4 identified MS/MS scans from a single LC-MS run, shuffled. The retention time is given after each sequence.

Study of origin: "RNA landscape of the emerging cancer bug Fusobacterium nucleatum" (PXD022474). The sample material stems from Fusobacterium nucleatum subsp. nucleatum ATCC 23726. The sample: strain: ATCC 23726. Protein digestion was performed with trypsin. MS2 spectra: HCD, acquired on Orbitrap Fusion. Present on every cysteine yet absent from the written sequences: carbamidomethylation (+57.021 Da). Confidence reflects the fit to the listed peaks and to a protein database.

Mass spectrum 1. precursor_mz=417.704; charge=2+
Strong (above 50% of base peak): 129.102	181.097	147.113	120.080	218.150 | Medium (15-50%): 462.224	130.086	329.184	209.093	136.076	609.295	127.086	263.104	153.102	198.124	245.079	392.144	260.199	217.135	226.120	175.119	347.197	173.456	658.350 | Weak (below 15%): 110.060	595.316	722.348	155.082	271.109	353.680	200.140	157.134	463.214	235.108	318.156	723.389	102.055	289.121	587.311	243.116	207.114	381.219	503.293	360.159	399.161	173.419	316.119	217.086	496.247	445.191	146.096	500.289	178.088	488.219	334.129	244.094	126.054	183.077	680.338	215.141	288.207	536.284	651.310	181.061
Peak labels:
  147.11 y1 +K
  218.15 y2 +A
  347.20 y3 +E
  462.22 y4 +D
  609.30 y5 +F
  680.34 y6 +A
  155.08 b1 +[Delta:H(2)C(2)]-Q
  226.12 b2 +A
  488.22 b4 +FD
  129.10 y1-H2O
  130.09 y1-NH3
  200.14 y2-H2O
  329.18 y3-H2O
  445.19 y4-NH3
  209.09 b2-NH3
  127.09 a1
  198.12 a2
  217.09 int(DE-CO)
  235.11 int(FD-CO)
  245.08 int(DE)
  263.10 int(FD)
  316.12 int(DEA)
  102.06 imm. E
  120.08 imm. F
Suggested sequence: [Delta:H(2)C(2)]-QAFDEAK
Assignment confidence: high, 90%
RT: 21.4 min

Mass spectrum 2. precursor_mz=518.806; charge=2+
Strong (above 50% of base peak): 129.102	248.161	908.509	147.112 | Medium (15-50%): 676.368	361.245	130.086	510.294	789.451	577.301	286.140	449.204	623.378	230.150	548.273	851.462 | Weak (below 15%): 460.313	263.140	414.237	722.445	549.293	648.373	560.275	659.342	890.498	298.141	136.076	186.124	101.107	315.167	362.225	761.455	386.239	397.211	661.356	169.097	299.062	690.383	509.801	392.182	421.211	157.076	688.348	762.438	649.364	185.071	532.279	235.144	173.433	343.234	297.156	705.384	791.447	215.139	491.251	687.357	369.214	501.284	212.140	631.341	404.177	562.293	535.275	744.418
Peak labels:
  147.11 y1 +K
  248.16 y2 +T
  361.25 y3 +L
  460.31 y4 +V
  623.38 y5 +Y
  722.45 y6 +V
  908.51 y8 +GE
  186.12 b2 +KG
  315.17 b3 +E
  414.24 b4 +V
  577.30 b5 +Y
  676.37 b6 +V
  789.45 b7 +L
  890.50 b8 +T
  129.10 y1-H2O
  130.09 y1-NH3
  230.15 y2-H2O
  343.23 y3-H2O
  169.10 b2-NH3
  297.16 b3-H2O
  298.14 b3-NH3
  397.21 b4-NH3
  560.28 b5-NH3
  659.34 b6-NH3
  101.11 a1
  386.24 a4
  648.37 a6
  761.46 a7
  509.80 parent-H2O++
  510.29 parent-NH3++
  215.14 int(LT)
  235.14 int(VY-CO)
  263.14 int(VY)
  286.14 int(GEV)
  392.18 int(EVY)
  449.20 int(GEVY)
  491.25 int(EVYV)
  136.08 imm. Y
Suggested sequence: KGEVYVLTK
Assignment confidence: very high, 99%
RT: 21.9 min

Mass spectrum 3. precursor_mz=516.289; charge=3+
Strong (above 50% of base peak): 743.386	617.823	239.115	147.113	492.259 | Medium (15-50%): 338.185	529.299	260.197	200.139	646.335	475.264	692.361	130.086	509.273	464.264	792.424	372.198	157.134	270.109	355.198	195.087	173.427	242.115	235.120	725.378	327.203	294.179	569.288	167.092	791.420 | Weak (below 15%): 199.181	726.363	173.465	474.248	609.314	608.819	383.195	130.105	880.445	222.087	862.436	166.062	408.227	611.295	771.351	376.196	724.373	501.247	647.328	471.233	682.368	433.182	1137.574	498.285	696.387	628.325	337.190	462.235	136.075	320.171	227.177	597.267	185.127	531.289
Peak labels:
  147.11 y1 +K
  294.18 y2 +F
  408.23 y3 +N
  509.27 y4 +T
  646.34 y5 +H
  743.39 y6 +P
  372.20 y6++
  880.45 y7 +H
  1137.57 y10 +GSI
  569.29 y10++
  617.82 y11++ +P
  185.13 b2 +LA
  130.09 y1-NH3
  628.33 y5-H2O
  725.38 y6-H2O
  726.36 y6-NH3
  862.44 y7-H2O
  608.82 y11-H2O++
  609.31 y11-NH3++
  692.36 b13-NH3++
  157.13 a2
  200.14 int(AK)
  235.12 int(HP)
  239.12 int(HT)
  242.12 int(PGS)
  320.17 int(SIH-H2O)
  338.19 int(SIH)
  355.20 int(PGSI)
  492.26 int(PGSIH)
Suggested sequence: LAKPGSIHPHTNFK
Assignment confidence: very high, 99%
RT: 20.1 min

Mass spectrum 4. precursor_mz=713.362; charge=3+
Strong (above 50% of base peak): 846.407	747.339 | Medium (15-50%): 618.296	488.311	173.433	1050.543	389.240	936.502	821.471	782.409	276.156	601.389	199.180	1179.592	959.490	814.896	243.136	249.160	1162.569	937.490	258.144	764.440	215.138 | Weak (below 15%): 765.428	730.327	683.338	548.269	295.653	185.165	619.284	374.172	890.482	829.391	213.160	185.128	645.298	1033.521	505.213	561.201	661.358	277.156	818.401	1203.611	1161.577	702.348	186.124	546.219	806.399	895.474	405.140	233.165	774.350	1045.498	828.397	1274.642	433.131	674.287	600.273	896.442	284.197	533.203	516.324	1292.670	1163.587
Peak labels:
  276.16 y2 +EK
  389.24 y3 +I
  488.31 y4 +V
  601.39 y5 +I
  764.44 y6 +Y
  821.47 y7 +G
  936.50 y8 +N[Deamidated]
  1050.54 y9 +N
  1179.59 y10 +E
  1292.67 y11 +I
  505.21 b4
  618.30 b5 +I
  747.34 b6 +E
  374.17 b6++
  846.41 b7 +V
  959.49 b8 +I
  258.14 y2-H2O
  1033.52 y9-NH3
  1161.58 y10-H2O
  1162.57 y10-NH3
  1274.64 y11-H2O
  600.27 b5-H2O
  683.34 b6-CH4SO
  782.41 b7-CH4SO
  828.40 b7-H2O
  829.39 b7-NH3
  185.17 int(VI-CO)
  213.16 int(VI)
  215.14 int(IE-CO)
  243.14 int(IE)
  249.16 int(YI-CO)
  277.16 int(YI)
Suggested sequence: KM[Oxidation]DNIEVIENN[Deamidated]GYIVIEK
Assignment confidence: very high, 98%
RT: 28.3 min